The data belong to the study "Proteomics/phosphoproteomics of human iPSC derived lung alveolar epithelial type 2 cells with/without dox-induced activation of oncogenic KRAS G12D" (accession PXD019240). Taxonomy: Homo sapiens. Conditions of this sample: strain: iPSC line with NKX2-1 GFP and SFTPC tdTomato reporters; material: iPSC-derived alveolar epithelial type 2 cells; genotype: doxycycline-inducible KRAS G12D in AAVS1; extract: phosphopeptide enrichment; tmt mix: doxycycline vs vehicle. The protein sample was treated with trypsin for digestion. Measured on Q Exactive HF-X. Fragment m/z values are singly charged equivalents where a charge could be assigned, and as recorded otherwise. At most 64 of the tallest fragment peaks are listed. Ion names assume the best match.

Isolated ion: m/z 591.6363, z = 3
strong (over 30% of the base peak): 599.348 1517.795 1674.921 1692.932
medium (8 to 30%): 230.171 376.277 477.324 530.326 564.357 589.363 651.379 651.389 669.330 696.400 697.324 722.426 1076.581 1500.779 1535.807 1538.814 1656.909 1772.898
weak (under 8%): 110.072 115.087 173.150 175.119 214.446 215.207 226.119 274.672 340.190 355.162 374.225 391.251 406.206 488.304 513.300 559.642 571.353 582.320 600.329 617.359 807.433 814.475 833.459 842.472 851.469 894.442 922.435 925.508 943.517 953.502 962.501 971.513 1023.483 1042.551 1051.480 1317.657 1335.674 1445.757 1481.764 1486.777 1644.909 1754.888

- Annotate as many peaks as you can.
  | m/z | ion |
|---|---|
| 376.28 | y1 |
| 477.32 | y2 |
| 564.36 | y3 |
| 651.39 | y4 |
| 722.43 | y5 |
| 851.47 | y6 |
| 1076.58 | y8 |
| 374.23 | b2 |
| 530.33 | b3 |
| 697.32 | b4 |
| 922.44 | b6 |
| 1051.48 | b7 |
| 833.46 | y6-H2O |
| 962.50 | y7-NH3 |
| 513.30 | b3-NH3 |
| 599.35 | b4-H3PO4 |
| 696.40 | b5-H3PO4 |
| 953.50 | b7-H3PO4 |
| 669.33 | a4 |
| 894.44 | a6 |
| 1023.48 | a7 |
| 1772.90 | parent |
| 355.16 | PQE internal |
| 230.17 | tag ion |

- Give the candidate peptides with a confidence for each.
  [+229.1629]-SGRS[+79.9663]PQEASSTK[+229.1629] [very strong]

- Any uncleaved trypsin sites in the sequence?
  Missed cleavages: 1; C-terminal to R3.

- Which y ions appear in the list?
  y1, y2, y3, y4, y5, y6 and y8.

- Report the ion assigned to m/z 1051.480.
  The peak at m/z 1051.480 is assigned to b7, which represents the first 7 residues (SGRSPQE), charge 1+.